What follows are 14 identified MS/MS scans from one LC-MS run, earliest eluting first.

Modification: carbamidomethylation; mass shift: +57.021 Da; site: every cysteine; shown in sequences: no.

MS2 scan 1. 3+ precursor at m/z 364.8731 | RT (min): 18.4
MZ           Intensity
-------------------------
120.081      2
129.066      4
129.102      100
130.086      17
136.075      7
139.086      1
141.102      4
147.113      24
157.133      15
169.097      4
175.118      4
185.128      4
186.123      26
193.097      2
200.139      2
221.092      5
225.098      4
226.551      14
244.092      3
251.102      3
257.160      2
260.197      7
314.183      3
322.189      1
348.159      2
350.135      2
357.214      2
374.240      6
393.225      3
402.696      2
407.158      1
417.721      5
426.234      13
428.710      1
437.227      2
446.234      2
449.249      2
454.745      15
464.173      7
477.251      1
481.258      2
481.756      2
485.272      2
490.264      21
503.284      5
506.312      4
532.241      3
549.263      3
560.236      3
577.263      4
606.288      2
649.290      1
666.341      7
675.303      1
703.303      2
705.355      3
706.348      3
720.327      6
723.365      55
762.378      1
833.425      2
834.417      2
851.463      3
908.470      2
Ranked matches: {"LAGKGYENIK": 0.99}
Assignments: 129.07 int. AG; 129.10 y1-H2O; 130.09 y1-NH3; 136.08 imm. Y; 147.11 y1; 157.13 a2; 185.13 b2; 186.12 int. GK; 193.10 int. GY-CO; 221.09 int. GY; 244.09 int. EN; 257.16 int. AGK; 260.20 y2; 314.18 int. AGKG; 350.14 int. GYE; 357.21 y3-NH3; 374.24 y3; 407.16 int. YEN; 417.72 y7-NH3^2+; 426.23 y7^2+; 446.23 y8-NH3^2+; 454.75 y8^2+; 481.26 y9-H2O^2+; 481.76 y9-NH3^2+; 485.27 y4-H2O; 490.26 y9^2+; 503.28 y4; 666.34 y5; 705.36 y6-H2O; 723.37 y6; 851.46 y7

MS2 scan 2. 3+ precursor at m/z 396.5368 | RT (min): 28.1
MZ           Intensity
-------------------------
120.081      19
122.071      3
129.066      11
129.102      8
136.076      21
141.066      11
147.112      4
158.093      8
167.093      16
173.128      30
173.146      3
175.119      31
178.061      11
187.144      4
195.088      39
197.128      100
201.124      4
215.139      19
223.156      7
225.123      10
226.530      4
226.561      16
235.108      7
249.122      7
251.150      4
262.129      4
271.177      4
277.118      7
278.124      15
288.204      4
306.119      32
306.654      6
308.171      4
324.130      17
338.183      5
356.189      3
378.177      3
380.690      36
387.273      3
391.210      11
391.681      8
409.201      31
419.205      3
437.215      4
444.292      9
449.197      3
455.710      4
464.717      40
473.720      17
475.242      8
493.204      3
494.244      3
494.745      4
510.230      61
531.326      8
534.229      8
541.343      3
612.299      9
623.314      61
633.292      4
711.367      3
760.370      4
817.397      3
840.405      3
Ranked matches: {"TVFEVHYHR": 0.98}
Assignments: 120.08 imm. F; 136.08 imm. Y; 158.09 y1-NH3; 173.13 a2; 175.12 y1; 201.12 b2; 306.65 y4^2+; 356.19 y5^2+; 475.24 y3; 494.24 y7^2+; 612.30 y4; 711.37 y5; 840.41 y6
Probable co-eluting peptide: ELEGHIDGYR (3+, m/z 396.86): 338.18 y2; 510.23 y4; 623.31 y5; 760.37 y6; 817.40 y7

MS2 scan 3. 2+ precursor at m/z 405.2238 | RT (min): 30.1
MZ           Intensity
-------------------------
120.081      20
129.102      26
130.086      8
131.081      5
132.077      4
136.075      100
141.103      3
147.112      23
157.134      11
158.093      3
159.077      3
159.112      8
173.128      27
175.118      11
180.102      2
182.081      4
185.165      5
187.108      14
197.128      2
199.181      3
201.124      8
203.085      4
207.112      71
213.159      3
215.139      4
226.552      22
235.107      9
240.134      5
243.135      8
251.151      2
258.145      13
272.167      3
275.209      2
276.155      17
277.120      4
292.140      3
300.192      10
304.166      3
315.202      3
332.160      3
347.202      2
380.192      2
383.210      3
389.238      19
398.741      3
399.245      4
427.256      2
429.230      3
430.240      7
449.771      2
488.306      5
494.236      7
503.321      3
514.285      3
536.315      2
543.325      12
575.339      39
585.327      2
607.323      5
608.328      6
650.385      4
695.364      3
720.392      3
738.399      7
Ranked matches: {"AYSVLEK": 0.99}
Assignments: 129.10 y1-H2O; 130.09 y1-NH3; 136.08 imm. Y; 147.11 y1; 159.11 int. SV-CO; 185.17 int. VL-CO; 187.11 int. SV; 207.11 a2; 213.16 int. VL; 215.14 int. LE-CO; 235.11 b2; 243.14 int. LE; 258.15 y2-H2O; 276.16 y2; 300.19 int. SVL; 389.24 y3; 429.23 int. SVLE; 488.31 y4; 575.34 y5; 720.39 y6-H2O; 738.40 y6

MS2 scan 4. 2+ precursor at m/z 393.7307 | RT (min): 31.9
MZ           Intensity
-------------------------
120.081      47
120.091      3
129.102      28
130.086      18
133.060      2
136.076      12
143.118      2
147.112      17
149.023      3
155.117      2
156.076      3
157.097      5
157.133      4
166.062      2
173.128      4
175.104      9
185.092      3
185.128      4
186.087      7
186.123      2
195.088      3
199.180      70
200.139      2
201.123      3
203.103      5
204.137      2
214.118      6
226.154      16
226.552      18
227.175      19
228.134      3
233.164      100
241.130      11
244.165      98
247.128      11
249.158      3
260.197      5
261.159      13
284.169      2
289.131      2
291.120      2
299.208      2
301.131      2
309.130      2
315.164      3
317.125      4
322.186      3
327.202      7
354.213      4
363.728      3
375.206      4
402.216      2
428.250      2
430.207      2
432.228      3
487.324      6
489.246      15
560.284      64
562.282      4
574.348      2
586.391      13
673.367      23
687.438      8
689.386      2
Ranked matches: {"ILAGGMPK": 0.99}
Assignments: 129.10 y1-H2O; 130.09 y1-NH3; 147.11 y1; 157.13 int. LA-CO; 185.13 int. LA; 186.09 int. AGG; 199.18 a2; 226.15 y2-H2O; 227.18 b2; 244.17 y2; 317.13 int. AGGM; 375.21 y3; 432.23 y4; 489.25 y5; 560.28 y6; 673.37 y7

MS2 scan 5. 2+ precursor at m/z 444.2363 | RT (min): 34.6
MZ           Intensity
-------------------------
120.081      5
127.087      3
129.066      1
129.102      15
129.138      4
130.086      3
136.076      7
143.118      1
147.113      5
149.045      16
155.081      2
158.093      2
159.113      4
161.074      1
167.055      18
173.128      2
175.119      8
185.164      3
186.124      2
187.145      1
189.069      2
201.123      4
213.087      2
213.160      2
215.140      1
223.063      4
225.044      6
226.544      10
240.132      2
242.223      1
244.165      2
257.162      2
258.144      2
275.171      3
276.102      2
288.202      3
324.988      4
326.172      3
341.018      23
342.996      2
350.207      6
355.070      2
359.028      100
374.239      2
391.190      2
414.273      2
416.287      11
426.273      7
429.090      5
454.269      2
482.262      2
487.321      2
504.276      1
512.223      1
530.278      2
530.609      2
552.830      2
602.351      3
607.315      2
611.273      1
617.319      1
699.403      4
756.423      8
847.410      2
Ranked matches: {"MGPDLVQK": 0.90}
Assignments: 129.10 y1-H2O; 130.09 y1-NH3; 147.11 y1; 161.07 a2; 189.07 b2; 244.17 y4^2+; 257.16 y2-H2O; 258.14 y2-NH3; 275.17 y2; 350.21 y6^2+; 374.24 y3; 487.32 y4; 602.35 y5; 699.40 y6; 756.42 y7

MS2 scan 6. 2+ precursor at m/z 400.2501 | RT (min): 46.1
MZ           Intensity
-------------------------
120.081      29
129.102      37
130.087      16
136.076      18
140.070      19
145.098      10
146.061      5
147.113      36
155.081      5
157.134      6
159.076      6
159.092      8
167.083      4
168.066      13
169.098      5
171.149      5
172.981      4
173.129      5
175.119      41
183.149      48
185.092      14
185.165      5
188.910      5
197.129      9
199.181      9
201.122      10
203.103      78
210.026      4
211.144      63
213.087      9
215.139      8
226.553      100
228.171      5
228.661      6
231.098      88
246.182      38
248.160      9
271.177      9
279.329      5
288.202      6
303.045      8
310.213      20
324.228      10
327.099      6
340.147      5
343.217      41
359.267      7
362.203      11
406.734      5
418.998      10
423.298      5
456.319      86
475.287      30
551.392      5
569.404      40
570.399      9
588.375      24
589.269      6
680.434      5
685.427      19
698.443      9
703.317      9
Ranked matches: {"TEIPLVK": 0.99}
Assignments: 129.10 y1-H2O; 130.09 y1-NH3; 147.11 y1; 203.10 a2; 213.09 b2-H2O; 228.17 y2-H2O; 228.66 y4^2+; 231.10 b2; 246.18 y2; 310.21 int. PLV; 324.23 int. IPL; 359.27 y3; 423.30 int. IPLV; 456.32 y4; 569.40 y5; 680.43 y6-H2O; 698.44 y6

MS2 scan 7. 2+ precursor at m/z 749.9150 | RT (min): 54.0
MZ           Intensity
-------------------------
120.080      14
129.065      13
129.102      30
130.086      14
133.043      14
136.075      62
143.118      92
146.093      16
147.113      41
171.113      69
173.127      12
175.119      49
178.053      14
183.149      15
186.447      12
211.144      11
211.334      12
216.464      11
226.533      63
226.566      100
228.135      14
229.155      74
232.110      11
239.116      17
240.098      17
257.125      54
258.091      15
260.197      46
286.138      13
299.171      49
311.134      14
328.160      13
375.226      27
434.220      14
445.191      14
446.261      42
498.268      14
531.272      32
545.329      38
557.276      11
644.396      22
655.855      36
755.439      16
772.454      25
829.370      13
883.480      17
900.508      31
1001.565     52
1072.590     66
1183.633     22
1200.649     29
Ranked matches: {"AVQQATQQVVADLK": 0.99}
Assignments: 129.10 y1-H2O; 130.09 y1-NH3; 143.12 a2; 147.11 y1; 171.11 b2; 228.14 int. VQ; 257.13 int. QQ; 260.20 y2; 286.14 int. VAD; 299.17 b3; 328.16 int. QQA; 375.23 y3; 446.26 y4; 498.27 b5; 545.33 y5; 644.40 y6; 655.86 y12-H2O^2+; 755.44 y7-NH3; 772.45 y7; 883.48 y8-NH3; 900.51 y8; 1001.57 y9; 1072.59 y10; 1183.63 y11-NH3; 1200.65 y11

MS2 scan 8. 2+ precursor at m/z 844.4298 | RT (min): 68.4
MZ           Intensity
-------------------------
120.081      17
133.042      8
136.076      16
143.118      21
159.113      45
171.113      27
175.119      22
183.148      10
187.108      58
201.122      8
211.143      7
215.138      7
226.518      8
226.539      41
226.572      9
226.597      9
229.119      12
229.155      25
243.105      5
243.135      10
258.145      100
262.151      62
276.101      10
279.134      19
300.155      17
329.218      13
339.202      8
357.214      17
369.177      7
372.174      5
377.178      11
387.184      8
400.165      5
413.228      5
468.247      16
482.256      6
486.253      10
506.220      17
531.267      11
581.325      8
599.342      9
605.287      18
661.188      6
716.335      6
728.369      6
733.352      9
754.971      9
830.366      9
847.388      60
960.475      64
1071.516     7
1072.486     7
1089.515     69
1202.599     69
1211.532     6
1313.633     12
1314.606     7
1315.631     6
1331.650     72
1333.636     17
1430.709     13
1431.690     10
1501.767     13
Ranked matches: {"SVAVELEINQVEDSR": 0.99}
Assignments: 143.12 int. VA-CO; 159.11 a2; 171.11 int. VA; 175.12 y1; 187.11 b2; 201.12 int. VE-CO; 215.14 int. EL-CO; 229.12 int. VE; 243.14 int. EL; 258.15 b3; 262.15 y2; 300.16 int. AVE; 329.22 a4; 339.20 b4-H2O; 357.21 b4; 372.17 int. ELE; 377.18 y3; 468.25 b5-H2O; 486.25 b5; 506.22 y4; 581.33 b6-H2O; 599.34 b6; 605.29 y5; 733.35 y6; 830.37 y7-NH3; 847.39 y7; 960.48 y8; 1071.52 y9-H2O; 1072.49 y9-NH3; 1089.52 y9; 1202.60 y10; 1313.63 y11-H2O; 1314.61 y11-NH3; 1331.65 y11; 1430.71 y12; 1501.77 y13

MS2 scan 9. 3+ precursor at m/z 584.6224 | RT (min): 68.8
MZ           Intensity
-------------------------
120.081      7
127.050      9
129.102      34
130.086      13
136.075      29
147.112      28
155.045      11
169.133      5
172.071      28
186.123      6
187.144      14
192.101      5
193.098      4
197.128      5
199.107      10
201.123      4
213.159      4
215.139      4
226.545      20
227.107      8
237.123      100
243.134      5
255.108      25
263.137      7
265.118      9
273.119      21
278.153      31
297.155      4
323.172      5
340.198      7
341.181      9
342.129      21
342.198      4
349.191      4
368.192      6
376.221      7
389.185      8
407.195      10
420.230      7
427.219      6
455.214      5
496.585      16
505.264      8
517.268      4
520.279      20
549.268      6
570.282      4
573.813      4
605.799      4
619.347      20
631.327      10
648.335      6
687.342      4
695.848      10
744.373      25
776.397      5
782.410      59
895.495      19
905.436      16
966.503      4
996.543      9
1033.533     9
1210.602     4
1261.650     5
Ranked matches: {"TYPEDLKEQVEAAMK": 0.99}
Assignments: 129.10 y1-H2O; 130.09 y1-NH3; 136.08 imm. Y; 147.11 y1; 237.12 a2; 265.12 b2; 278.15 y2; 342.13 int. PED; 349.19 y3; 420.23 y4; 455.21 int. PEDL; 496.59 y13^3+; 517.27 y9^2+; 549.27 y5; 573.81 y10^2+; 631.33 y11^2+; 648.34 y6; 687.34 y12-NH3^2+; 695.85 y12^2+; 744.37 y13^2+; 776.40 y7; 905.44 y8; 1033.53 y9; 1261.65 y11

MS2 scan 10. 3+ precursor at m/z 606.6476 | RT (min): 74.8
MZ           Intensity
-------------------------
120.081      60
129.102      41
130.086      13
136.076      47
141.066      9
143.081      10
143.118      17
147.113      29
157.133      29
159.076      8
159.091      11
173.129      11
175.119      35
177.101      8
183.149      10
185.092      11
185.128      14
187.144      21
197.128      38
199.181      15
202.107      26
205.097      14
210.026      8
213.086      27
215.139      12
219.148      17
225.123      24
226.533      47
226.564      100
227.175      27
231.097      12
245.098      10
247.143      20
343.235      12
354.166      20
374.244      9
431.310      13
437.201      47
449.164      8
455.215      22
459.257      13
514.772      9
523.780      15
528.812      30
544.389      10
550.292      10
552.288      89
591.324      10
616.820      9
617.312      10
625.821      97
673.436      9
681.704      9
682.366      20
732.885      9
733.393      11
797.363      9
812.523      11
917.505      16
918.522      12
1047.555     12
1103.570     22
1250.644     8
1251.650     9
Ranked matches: {"[Gln->pyro-Glu]-QLETLFGEDEEIKKR": 0.99}
Assignments: 120.08 imm. F; 175.12 y1; 177.10 int. FG-CO; 187.14 int. TL-CO; 197.13 a2; 205.10 int. FG; 213.09 int. ET-H2O; 215.14 int. TL; 225.12 b2; 231.10 int. ET; 354.17 b3; 431.31 y3; 437.20 b4-H2O; 449.16 int. FGED; 455.22 b4; 459.26 y7^2+; 514.77 y8-H2O^2+; 523.78 y8^2+; 544.39 y4; 550.29 b5-H2O; 552.29 y9^2+; 616.82 y10-H2O^2+; 617.31 y10-NH3^2+; 625.82 y10^2+; 673.44 y5; 682.37 y11^2+; 732.89 y12^2+; 733.39 y12^2+ M+1; 917.51 y7; 1103.57 y9; 1250.64 y10; 1251.65 y10 M+1

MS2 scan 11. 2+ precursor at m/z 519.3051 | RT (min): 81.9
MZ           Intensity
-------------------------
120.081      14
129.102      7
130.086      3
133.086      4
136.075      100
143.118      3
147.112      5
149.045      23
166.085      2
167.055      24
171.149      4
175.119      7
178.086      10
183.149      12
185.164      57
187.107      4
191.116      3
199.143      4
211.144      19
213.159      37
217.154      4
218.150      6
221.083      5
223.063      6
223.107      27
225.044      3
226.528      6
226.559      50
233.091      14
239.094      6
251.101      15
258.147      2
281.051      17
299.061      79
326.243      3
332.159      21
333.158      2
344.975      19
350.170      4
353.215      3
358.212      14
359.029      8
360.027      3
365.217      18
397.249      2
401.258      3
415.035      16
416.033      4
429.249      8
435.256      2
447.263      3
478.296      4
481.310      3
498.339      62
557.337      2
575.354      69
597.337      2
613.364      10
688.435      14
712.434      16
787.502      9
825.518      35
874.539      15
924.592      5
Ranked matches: {"YSVIPLFAK": 0.99}
Assignments: 120.08 imm. F; 129.10 y1-H2O; 130.09 y1-NH3; 136.08 imm. Y; 147.11 y1; 218.15 y2; 223.11 a2; 233.09 b2-H2O; 251.10 b2; 332.16 b3-H2O; 350.17 b3; 358.21 int. PLF; 365.22 y3; 429.25 int. PLFA; 478.30 y4; 575.35 y5; 688.44 y6; 787.50 y7; 874.54 y8

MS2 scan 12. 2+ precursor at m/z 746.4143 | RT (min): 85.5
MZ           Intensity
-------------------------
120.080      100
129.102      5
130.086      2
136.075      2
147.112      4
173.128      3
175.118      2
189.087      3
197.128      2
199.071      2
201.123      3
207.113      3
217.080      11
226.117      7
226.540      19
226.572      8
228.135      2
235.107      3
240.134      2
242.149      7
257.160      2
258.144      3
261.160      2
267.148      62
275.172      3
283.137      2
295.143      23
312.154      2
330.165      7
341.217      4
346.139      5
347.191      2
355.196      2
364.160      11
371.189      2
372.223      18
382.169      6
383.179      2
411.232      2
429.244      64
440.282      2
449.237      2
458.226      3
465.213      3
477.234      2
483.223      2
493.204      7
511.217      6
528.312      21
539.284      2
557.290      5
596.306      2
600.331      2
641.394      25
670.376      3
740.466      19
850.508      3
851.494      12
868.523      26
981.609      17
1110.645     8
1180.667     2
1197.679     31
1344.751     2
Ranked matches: {"FFSEIQVLVGPQK": 0.99}
Assignments: 120.08 imm. F; 129.10 y1-H2O; 130.09 y1-NH3; 147.11 y1; 189.09 int. SE-CO; 199.07 int. SE-H2O; 207.11 int. FS-CO; 217.08 int. SE; 226.12 int. PQ; 228.14 int. QV; 235.11 int. FS; 242.15 int. IQ; 257.16 y2-H2O; 258.14 y2-NH3; 267.15 a2; 275.17 y2; 283.14 int. GPQ; 295.14 b2; 312.15 int. SEI-H2O; 330.17 int. SEI; 341.22 int. IQV; 355.20 y3-NH3; 364.16 b3-H2O; 371.19 int. EIQ; 372.22 y3; 411.23 y4-H2O; 429.24 y4; 440.28 int. QVLV; 458.23 int. SEIQ; 477.23 int. FSEI; 483.22 a4; 493.20 b4-H2O; 511.22 b4; 528.31 y5; 641.39 y6; 740.47 y7; 851.49 y8-NH3; 868.52 y8; 981.61 y9; 1110.65 y10; 1197.68 y11; 1344.75 y12

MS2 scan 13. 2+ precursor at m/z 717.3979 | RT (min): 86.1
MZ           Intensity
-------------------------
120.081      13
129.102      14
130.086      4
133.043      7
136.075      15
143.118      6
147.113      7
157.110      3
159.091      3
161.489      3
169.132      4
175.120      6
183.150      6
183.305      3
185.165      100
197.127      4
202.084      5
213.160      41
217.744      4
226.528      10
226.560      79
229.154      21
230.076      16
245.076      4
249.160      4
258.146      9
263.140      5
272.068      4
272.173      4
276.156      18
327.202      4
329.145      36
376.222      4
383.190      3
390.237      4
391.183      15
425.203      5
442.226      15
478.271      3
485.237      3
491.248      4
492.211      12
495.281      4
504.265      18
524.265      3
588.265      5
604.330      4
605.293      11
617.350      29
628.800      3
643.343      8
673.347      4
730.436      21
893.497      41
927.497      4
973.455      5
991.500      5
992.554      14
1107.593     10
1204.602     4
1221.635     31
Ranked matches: {"LVNDVYILLDEK": 0.99}
Assignments: 129.10 y1-H2O; 130.09 y1-NH3; 136.08 imm. Y; 147.11 y1; 185.17 a2; 202.08 int. ND-CO; 213.16 b2; 230.08 int. ND; 245.08 int. DE; 258.15 y2-H2O; 263.14 int. VY; 276.16 y2; 327.20 b3; 329.15 int. VND; 376.22 int. VYI; 390.24 int. YIL; 391.18 y3; 425.20 b4-NH3; 442.23 b4; 491.25 int. DVYI; 492.21 int. NDVY; 504.27 y4; 524.27 b5-NH3; 617.35 y5; 730.44 y6; 893.50 y7; 1107.59 y9; 1204.60 y10-NH3; 1221.64 y10

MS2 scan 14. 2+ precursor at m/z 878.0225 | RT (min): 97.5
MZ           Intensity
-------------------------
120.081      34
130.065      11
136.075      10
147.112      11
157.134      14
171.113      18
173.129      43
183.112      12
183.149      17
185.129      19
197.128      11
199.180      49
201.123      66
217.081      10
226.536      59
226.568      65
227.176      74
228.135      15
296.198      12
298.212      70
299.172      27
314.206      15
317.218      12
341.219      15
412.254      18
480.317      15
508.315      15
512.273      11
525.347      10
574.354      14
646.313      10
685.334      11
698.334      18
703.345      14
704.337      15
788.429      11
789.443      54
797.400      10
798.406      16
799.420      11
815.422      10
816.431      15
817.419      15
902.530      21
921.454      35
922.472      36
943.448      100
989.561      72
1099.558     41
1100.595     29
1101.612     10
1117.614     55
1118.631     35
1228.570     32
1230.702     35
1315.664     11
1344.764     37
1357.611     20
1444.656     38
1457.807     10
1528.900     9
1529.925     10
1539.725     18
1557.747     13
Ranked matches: {"ILALNLQSITNGSLGLK": 0.99}
Assignments: 147.11 y1; 199.18 a2; 227.18 b2; 298.21 b3; 299.17 int. ALN; 317.22 y3; 341.22 int. LNL; 412.25 int. LALN; 508.32 b5-NH3; 574.35 y6; 789.44 y8; 902.53 y9; 989.56 y10; 1100.60 y11-NH3; 1117.61 y11; 1230.70 y12; 1344.76 y13

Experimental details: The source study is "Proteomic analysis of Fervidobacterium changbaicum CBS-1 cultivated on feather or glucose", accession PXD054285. Organism: Fervidobacterium changbaicum. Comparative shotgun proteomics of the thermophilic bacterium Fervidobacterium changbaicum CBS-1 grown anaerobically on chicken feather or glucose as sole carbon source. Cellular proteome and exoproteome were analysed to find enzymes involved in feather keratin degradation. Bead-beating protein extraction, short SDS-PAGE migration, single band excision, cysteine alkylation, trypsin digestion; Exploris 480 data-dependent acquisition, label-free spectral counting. The sample: strain: CBS-1; genome: CP026721. Proteins were cut into peptides with trypsin. For these measurements the instrument was Orbitrap Exploris 480.